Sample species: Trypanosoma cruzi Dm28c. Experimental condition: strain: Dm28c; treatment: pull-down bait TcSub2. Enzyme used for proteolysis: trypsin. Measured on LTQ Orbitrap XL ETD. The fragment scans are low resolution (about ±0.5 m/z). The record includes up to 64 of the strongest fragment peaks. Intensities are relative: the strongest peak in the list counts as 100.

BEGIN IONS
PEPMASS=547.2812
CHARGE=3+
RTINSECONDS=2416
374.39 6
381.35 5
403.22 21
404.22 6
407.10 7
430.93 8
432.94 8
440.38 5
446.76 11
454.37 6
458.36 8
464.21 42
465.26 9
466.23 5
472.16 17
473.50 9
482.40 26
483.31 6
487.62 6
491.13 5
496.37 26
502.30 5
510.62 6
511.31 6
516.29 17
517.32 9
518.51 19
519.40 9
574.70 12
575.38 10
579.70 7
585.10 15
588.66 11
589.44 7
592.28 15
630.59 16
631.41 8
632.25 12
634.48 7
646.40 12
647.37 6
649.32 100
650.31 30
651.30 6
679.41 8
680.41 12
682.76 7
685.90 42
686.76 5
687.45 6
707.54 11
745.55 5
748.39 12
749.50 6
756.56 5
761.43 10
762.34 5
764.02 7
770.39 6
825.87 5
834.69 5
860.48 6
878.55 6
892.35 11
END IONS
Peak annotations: 464.21 (y4); 592.28 (y5 +Q); 649.32 (y6 +G); 748.39 (y7 +V); 440.38 (y8^2 +M); 756.56 (y13^2); 646.40 (b5); 761.43 (b6 +D); 446.76 (b7^2 +M); 496.37 (b8^2 +V); 632.25 (y6-NH3); 465.26 (y4 M+1); 647.37 (b5 M+1); 650.31 (y6 M+1); 749.50 (y7 M+1); 762.34 (b6 M+1)
Best candidate: KKEFIDMVGQGTMR, 99%
Chemical formula: C70H118N20O21S2; Calculated monoisotopic mass: 1638.8222 Da; Precursor error: -0.3 ppm; Explained intensity: 40%; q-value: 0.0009; Taxon: Trypanosoma cruzi